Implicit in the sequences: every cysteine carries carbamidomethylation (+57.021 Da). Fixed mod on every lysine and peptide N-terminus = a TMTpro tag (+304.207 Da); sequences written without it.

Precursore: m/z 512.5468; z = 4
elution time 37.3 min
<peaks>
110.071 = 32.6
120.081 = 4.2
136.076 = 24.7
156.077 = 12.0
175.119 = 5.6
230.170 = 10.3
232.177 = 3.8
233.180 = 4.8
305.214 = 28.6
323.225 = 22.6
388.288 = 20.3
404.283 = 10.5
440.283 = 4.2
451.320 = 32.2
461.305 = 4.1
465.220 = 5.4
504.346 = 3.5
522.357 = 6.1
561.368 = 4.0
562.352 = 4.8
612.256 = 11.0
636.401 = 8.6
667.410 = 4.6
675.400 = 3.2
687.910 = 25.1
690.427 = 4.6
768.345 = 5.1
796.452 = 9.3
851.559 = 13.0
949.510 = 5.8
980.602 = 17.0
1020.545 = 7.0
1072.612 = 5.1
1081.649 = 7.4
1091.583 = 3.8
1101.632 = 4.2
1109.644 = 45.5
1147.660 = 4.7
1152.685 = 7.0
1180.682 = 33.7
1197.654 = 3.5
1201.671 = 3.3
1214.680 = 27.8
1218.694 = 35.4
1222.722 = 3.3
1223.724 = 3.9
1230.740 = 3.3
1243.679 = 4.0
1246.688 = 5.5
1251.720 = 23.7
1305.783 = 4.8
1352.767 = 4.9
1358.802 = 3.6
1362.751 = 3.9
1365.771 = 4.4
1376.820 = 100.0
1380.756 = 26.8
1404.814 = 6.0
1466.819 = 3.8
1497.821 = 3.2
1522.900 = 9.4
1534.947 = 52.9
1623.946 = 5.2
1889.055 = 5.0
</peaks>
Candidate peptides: no confident match

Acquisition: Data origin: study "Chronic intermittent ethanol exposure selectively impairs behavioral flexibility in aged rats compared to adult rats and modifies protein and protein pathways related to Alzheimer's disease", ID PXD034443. organism=Rattus norvegicus. Conditions of this sample: material: hippocampus; time: aged (70 weeks old at start); tmt mix: ethanol gavage and water gavage rats; fraction: 24. enzyme=trypsin. The mass spectrometer was Q Exactive HF.